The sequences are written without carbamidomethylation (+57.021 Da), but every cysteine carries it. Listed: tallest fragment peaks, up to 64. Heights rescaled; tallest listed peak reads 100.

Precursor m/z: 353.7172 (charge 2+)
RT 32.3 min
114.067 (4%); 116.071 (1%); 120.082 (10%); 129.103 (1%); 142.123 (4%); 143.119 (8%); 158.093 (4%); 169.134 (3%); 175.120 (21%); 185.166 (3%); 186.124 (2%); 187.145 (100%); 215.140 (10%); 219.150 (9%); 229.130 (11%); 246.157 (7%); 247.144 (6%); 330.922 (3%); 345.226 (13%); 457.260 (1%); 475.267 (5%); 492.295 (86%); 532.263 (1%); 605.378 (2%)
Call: TLFVAR (0.95)
Mods: none
Monoisotopic mass: 705.4174 Da
Backbone bonds with an ion: 5 of 5
Labelled peaks:
m/z 175.120: y1 +R
m/z 246.157: y2 +A
m/z 345.226: y3 +V
m/z 492.295: y4 +F
m/z 605.378: y5 +L
m/z 215.140: b2 +TL
m/z 158.093: y1-NH3
m/z 229.130: y2-NH3
m/z 475.267: y4-NH3
m/z 187.145: a2
m/z 219.150: int(FV-CO)
m/z 247.144: int(FV)
m/z 120.082: imm(F)

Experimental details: The sample was taken from Homo sapiens. Enzyme used for proteolysis: trypsin. Dissociation method: HCD.